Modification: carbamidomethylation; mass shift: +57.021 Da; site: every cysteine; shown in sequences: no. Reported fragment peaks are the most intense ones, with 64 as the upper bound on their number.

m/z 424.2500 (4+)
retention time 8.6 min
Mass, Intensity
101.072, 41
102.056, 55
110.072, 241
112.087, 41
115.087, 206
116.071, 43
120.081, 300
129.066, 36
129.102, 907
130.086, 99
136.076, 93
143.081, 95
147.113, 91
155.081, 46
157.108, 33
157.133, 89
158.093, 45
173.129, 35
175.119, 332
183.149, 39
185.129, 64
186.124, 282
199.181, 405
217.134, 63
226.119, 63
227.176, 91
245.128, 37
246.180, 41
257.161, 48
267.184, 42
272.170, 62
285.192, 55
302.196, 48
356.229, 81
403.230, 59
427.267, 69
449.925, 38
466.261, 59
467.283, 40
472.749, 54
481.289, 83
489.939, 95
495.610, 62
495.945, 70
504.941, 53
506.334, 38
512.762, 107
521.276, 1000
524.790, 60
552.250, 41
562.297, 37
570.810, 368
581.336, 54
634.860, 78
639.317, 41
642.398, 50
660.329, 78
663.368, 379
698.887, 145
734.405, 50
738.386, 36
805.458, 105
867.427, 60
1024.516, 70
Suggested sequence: LLAAGKVPQRAGEVER (confidence 0.99)
Modifications: none; Formula: C73H128N24O22; Calculated mass: 1692.9635 Da; Share of listed intensity explained: 62%; Backbone bonds with an ion: 10 of 15; From protein: Plectin (PLEC, Q15149); Position in protein: 562-577; Precursor neutral mass: 1692.971 Da
Peak assignments: Imm-Q at 101.072; Imm-E at 102.056; Imm-R-NH3 at 112.087; internal-AA-CO at 115.087; internal-AG at 129.066; internal-AA at 143.081; y1-H2O at 157.108; internal-LA-CO at 157.133; y1-NH3 at 158.093; y1 at 175.119; internal-LA at 185.129; internal-GK at 186.124; a2 at 199.181; internal-PQ at 226.119; b2 at 227.176; internal-AGK at 257.161; internal-GKV at 285.192; internal-AGKV at 356.229; y3 at 403.230; y13+++ at 466.261; y8++ at 472.749; internal-VPQR at 481.289; y14+++ at 489.939; y9-NH3++ at 512.762; y9++ at 521.276; y10-NH3++ at 562.297; y10++ at 570.810; y11++ at 634.860; internal-PQRAGE at 639.317; y6 at 660.329; y12++ at 663.368; y13++ at 698.887; y14++ at 734.405; y9-NH3 at 1024.516

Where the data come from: In terms of species, the sample is from Homo sapiens. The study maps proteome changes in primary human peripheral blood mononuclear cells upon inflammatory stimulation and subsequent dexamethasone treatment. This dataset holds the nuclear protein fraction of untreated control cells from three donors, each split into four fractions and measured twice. Sample details: material: peripheral blood mononuclear cells; treatment: untreated control; extract: nuclear proteins; method: Q Exactive LC-MS/MS. Protease for the digest: trypsin. Tandem mass spectra were obtained by HCD.